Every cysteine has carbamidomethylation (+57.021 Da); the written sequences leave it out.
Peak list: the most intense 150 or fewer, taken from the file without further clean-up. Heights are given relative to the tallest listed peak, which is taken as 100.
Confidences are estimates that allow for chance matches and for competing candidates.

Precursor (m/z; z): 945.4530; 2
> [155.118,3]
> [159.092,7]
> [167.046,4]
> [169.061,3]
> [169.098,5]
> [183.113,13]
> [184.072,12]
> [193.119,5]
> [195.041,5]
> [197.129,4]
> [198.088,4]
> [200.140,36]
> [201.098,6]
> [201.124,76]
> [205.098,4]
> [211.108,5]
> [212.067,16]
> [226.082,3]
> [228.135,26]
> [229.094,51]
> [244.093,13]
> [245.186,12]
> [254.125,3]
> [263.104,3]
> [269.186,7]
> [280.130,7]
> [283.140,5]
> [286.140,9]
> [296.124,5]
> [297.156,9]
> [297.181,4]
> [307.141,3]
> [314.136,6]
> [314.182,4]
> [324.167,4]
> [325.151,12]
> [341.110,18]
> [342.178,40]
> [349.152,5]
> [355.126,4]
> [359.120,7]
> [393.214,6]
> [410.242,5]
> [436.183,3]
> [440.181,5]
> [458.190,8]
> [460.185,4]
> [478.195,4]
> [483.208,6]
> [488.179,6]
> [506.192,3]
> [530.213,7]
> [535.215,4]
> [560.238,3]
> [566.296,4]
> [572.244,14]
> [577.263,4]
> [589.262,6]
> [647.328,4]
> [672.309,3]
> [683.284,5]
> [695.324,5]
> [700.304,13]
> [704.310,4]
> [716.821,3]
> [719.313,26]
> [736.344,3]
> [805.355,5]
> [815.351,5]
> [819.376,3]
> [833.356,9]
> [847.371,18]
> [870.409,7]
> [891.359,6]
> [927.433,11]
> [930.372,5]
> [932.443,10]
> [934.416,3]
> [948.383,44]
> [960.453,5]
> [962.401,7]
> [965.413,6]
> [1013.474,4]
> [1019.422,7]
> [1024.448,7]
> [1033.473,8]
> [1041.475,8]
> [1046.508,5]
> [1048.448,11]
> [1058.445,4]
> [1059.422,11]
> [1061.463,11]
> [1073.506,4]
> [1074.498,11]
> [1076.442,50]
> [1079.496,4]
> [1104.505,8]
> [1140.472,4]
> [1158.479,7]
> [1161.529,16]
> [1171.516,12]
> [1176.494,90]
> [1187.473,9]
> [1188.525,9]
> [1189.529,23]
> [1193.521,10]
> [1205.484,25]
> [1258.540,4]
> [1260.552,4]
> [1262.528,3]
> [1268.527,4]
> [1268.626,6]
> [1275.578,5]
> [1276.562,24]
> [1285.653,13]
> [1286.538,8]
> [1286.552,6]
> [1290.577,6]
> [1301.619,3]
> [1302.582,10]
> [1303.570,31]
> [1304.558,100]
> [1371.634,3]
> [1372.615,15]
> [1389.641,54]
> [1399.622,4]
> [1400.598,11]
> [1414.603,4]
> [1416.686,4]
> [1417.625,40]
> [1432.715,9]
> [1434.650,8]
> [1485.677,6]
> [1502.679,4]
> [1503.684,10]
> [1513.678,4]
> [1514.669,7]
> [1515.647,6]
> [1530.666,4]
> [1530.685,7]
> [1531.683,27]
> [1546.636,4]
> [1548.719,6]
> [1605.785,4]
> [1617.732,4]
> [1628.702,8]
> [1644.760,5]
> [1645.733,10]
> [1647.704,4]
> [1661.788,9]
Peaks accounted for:
y2	245.186
y11	1285.653
y12	1432.715
y15	1661.788
b3	286.140
b5	458.190
b10	1061.463
b11	1176.494
b12	1304.558
b13	1417.625
b14	1531.683
b15	1645.733
y11-NH3	1268.626
y15-NH3	1644.760
b2-H2O	211.108
b4-H2O	325.151
b5-H2O	440.181
b11-H2O	1158.479
b12-H2O	1286.538
b13-H2O	1399.622
b13-NH3	1400.598
b14-H2O	1513.678
b14-NH3	1514.669
b15-NH3	1628.702
a2	201.124
a10	1033.473
a12	1276.562
a13	1389.641
a14	1503.684
a15	1617.732
int EGG-H2O	226.082
int EGG	244.093
int INN	342.178
int EGGD	359.120
Putative peptide: VEGGDFGNREDQINNLL
Chance of being right: 0.98
Runners-up: none found
Chemical formula: C79H124N24O30
Theoretical neutral mass: 1888.8915 Da
Matched intensity: 40%
Bond coverage: 10 of 16
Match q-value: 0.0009
Taxon: Caenorhabditis elegans

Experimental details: organism=Caenorhabditis elegans. Enzymatic digestion was performed using chymotrypsin.